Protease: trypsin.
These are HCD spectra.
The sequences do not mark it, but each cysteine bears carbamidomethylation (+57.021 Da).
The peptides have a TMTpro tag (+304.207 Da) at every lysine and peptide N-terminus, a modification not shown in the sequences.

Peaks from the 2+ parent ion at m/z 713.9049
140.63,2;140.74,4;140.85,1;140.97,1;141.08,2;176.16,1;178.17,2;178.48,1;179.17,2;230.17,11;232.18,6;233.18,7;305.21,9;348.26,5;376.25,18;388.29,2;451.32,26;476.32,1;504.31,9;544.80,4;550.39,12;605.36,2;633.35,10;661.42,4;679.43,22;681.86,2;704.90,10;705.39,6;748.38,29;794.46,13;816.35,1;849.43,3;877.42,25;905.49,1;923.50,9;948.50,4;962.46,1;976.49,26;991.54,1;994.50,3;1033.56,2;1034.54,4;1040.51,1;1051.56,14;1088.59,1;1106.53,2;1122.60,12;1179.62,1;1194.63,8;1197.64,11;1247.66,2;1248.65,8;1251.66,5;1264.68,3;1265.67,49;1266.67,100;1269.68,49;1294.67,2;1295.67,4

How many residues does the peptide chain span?
7 residues in total.

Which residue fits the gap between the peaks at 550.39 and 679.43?
Gap of 129.04 observed, consistent with residue mass 129.04 for glutamate (E).

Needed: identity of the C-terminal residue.
Lysine, i.e. K.

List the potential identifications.
AQEDEVK - very high

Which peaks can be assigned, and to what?
whole tag = 305.21; a1 = 348.26; b1 = 376.25; y1 = 451.32; a2 = 476.32; b2 = 504.31; y2 = 550.39; a3 = 605.36; b3 = 633.35; y3-H2O = 661.42; y3 = 679.43; precursor-H2O^2 = 704.90; precursor-NH3^2 = 705.39; b4 = 748.38; y4 = 794.46; a5 = 849.43; b5 = 877.42; y5-H2O = 905.49; y5 = 923.50; a6 = 948.50; b6 = 976.49; y6-NH3 = 1034.54; y6 = 1051.56